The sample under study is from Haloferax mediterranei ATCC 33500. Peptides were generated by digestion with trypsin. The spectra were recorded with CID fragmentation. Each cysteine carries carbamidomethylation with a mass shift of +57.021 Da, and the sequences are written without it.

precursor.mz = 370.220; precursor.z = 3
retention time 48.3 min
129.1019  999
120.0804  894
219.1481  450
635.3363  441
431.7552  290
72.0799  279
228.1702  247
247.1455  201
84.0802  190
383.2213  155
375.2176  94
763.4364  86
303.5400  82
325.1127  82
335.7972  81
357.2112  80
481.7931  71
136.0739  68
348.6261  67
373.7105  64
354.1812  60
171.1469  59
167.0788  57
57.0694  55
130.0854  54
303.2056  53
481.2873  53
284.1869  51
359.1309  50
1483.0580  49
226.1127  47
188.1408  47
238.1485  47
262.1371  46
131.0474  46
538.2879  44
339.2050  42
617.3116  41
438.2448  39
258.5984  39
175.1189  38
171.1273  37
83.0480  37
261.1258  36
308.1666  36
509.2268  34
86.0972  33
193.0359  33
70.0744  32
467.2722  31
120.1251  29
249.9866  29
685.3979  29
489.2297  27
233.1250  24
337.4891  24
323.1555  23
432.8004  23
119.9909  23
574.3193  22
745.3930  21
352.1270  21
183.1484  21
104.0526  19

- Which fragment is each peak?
  262.1371 -> y2 +DK, 375.2176 -> y3 +L, 538.2879 -> y4 +Y, 635.3363 -> y5 +P, 763.4364 -> y6 +K, 431.7552 -> y7++ +V, 481.2873 -> y8++ +V, 247.1455 -> b2 +FV, 129.1019 -> y1-H2O, 130.0854 -> y1-NH3, 357.2112 -> y3-H2O, 373.7105 -> y6-NH3++, 219.1481 -> a2, 228.1702 -> int(VK), 489.2297 -> int(PYLD), 72.0799 -> imm. V, 84.0802 -> imm. K-NH3, 86.0972 -> imm. L/I, 120.0804 -> imm. F, 136.0739 -> imm. Y

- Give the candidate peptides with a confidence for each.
  FVVKPYLDK
Probability correct: 99%
Runners-up: none in contention

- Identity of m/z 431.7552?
  m/z: 431.7552 | Ion: y7++ | Description: the last 7 residues (VKPYLDK), charge 2+

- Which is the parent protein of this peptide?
  FsxA (BM92_12590, A0A059TNU5), residues 158 to 166; number of other genes with the same peptide: 1.

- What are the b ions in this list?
  b2.